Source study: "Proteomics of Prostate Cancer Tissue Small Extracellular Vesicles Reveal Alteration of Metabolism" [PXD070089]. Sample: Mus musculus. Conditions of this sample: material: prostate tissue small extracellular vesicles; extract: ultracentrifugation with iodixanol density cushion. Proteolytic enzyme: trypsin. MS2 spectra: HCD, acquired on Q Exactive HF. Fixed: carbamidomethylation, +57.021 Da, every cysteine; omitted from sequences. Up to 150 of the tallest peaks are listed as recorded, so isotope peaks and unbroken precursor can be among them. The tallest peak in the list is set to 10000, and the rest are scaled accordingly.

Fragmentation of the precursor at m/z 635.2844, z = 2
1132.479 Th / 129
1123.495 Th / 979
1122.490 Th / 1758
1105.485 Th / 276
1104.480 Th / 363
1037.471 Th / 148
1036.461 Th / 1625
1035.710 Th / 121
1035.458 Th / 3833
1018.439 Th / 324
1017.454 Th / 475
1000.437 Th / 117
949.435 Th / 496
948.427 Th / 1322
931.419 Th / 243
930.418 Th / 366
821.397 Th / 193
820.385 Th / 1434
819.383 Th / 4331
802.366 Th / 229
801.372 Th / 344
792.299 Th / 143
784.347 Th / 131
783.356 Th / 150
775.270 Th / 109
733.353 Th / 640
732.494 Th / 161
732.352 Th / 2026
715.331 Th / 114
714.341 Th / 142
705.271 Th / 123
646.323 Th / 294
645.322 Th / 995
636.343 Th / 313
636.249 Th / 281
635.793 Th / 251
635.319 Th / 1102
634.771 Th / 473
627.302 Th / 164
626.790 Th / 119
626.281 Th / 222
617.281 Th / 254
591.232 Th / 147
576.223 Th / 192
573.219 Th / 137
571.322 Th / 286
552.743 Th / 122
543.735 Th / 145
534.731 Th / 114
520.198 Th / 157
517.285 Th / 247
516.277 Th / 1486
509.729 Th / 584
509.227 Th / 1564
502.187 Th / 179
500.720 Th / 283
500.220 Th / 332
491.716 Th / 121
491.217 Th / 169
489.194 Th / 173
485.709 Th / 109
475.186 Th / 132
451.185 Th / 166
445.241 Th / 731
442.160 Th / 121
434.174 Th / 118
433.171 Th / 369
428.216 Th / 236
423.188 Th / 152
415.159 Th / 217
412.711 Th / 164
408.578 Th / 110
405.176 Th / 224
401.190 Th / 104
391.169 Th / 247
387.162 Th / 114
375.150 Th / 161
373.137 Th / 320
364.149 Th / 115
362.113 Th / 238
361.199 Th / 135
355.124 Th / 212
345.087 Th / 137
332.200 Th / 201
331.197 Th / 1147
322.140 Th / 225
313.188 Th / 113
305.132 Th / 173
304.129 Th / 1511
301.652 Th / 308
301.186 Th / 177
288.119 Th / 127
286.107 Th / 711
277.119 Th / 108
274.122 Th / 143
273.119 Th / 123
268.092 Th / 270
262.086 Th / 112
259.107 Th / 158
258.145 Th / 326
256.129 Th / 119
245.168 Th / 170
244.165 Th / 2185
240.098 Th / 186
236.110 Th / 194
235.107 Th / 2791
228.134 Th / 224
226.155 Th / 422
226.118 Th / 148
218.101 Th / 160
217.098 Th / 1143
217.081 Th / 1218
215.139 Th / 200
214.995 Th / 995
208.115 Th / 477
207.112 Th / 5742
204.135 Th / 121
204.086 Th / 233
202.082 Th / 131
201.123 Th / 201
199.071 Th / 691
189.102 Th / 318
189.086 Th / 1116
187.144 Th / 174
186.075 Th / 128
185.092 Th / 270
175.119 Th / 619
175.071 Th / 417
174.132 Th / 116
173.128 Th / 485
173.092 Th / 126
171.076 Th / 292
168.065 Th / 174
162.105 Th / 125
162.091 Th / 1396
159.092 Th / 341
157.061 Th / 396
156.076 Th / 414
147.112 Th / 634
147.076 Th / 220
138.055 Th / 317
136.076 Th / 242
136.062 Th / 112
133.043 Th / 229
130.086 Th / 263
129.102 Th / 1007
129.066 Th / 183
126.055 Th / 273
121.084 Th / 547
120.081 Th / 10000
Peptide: FSSESSEANSPK [very high, 99%]
Mods: none; Formula: C52H80N14O23; Theoretical neutral mass: 1268.5521 Da; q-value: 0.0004; Source protein: Seminal vesicle secretory protein 6 (Svs6, Q64356); Species: Mus musculus; Precursor neutral mass: 1268.554 Da; Residues whose order the peaks leave open: none
Fragment annotation:
y1	147.112
y2	244.165
y3	331.197
y4	445.241
y5	516.277
y6	645.322
y7	732.352
y8	819.383
y9	948.427
y10	1035.458
y11	1122.490
b2	235.107
b3	322.140
b4	451.185
y1-H2O	129.102
y1-NH3	130.086
y2-H2O	226.155
y3-H2O	313.188
y4-NH3	428.216
y7-H2O	714.341
y7-NH3	715.331
y8-H2O	801.372
y8-NH3	802.366
y8-H2O^2+	401.190
y9-H2O	930.418
y10-H2O	1017.454
y10-NH3	1018.439
y10-H2O^2+	509.227
y11-H2O	1104.480
y11-H2O^2+	552.743
b2-H2O	217.098
b3-H2O	304.129
b4-H2O	433.171
b5-H2O	520.198
a2	207.112
a4	423.188
prec-H2O^2+	626.281
int(SS-CO)	147.076
int(SS-H2O)	157.061
int(SS)	175.071
int(SP)	185.092
int(SE-CO)	189.086
int(SE-H2O)	199.071
int(NS)	202.082
int(SE)	217.081
int(ANS)	273.119
int(SEA)	288.119
int(SSEA)	375.150
immonium F	120.081
immonium F M+1	121.084
a2 M+1	208.115
b2-H2O M+1	218.101
b2 M+1	236.110
y2 M+1	245.168
b3-H2O M+1	305.132
y3 M+1	332.200
b4-H2O M+1	434.174
y10-H2O^2+ M+1	509.729
y5 M+1	517.285
y6 M+1	646.323
y7 M+1	733.353
y8 M+1	820.385
y9-H2O M+1	931.419
y9 M+1	949.435
y10 M+1	1036.461
y10 M+2	1037.471
y11-H2O M+1	1105.485
y11 M+1	1123.495